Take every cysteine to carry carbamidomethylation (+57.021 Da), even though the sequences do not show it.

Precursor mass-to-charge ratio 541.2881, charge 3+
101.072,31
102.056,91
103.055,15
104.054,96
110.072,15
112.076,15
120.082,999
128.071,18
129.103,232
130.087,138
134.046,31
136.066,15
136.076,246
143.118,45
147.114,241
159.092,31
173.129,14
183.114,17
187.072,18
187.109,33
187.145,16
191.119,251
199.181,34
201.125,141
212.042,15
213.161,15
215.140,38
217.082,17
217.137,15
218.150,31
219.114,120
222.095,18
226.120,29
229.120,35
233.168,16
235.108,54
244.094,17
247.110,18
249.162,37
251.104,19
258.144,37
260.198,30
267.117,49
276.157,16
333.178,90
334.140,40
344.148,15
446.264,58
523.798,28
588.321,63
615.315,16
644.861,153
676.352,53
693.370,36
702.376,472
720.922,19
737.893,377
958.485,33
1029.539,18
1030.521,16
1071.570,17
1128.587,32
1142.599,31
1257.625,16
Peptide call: FADIERTITELGEK
How sure: 0.99
Runners-up: n/a
Formula: C71H116N18O25; Precursor error: +4.0 ppm; Precursor neutral mass: 1620.842 Da
Peak assignments:
imm E 102.056
imm F 120.082
y1-H2O 129.103
y1-NH3 130.087
y1 147.114
internal-AD 187.072
internal-TI-CO 187.145
a2 191.119
internal-DI-CO 201.125
internal-TI 215.140
b2 219.114
internal-DI 229.120
y2-H2O 258.144
y2 276.157
y3 333.178
b3 334.140
y4 446.264
y9^2+ 523.798
y10^2+ 588.321
y11^2+ 644.861
y6 676.352
y12-H2O^2+ 693.370
y12^2+ 702.376
y13^2+ 737.893
b9-H2O 1029.539
b9-NH3 1030.521

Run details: Species sampled: Homo sapiens. Sample details: material: colorectal tissue, microdissected cells (FFPE); clinical group: adenoma. Precursor fragmentation: HCD.